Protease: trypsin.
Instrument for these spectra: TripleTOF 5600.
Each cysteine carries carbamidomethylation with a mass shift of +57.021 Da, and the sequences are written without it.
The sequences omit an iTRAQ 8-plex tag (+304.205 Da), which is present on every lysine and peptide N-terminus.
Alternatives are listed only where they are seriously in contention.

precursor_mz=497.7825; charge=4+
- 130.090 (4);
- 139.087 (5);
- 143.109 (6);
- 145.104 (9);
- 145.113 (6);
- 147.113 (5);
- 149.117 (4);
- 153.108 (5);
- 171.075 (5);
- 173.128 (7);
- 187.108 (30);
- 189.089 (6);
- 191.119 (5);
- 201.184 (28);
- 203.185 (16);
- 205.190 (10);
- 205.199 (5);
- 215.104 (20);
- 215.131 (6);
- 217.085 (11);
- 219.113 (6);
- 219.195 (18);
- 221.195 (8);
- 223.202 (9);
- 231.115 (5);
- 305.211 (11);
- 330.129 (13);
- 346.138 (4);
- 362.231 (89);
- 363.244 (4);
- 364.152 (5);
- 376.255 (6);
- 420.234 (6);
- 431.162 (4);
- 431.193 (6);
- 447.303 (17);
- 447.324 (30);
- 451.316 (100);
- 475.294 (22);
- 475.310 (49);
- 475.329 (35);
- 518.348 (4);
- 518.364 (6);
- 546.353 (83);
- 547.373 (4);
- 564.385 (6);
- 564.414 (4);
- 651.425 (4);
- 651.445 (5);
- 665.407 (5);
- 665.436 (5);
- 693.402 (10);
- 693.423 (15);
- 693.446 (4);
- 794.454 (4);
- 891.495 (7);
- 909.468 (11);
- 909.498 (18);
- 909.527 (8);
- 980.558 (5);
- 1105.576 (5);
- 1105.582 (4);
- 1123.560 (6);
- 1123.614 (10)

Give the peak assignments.
187.11 -> DV-CO internal; 215.10 -> DV internal; 219.11 -> AF internal; 305.21 -> whole tag; 330.13 -> DVD internal; 362.23 -> b_1; 447.32 -> a_2; 451.32 -> y_1; 475.31 -> b_2; 518.36 -> a_3; 546.35 -> b_3; 547.37 -> y_2-NH3; 651.43 -> y_3; 693.42 -> b_4; 891.50 -> b_6-H2O; 909.50 -> b_6; 980.56 -> y_6; 1105.58 -> b_8-H2O; 1123.61 -> b_8

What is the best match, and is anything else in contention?
1. GLAFTDVDVDSIK	0.99

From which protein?
Fibronectin (FN1, A0ABI7ZUC0), residues 1728 to 1740.

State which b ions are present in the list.
b1, b2, b3, b4, b6 and b8.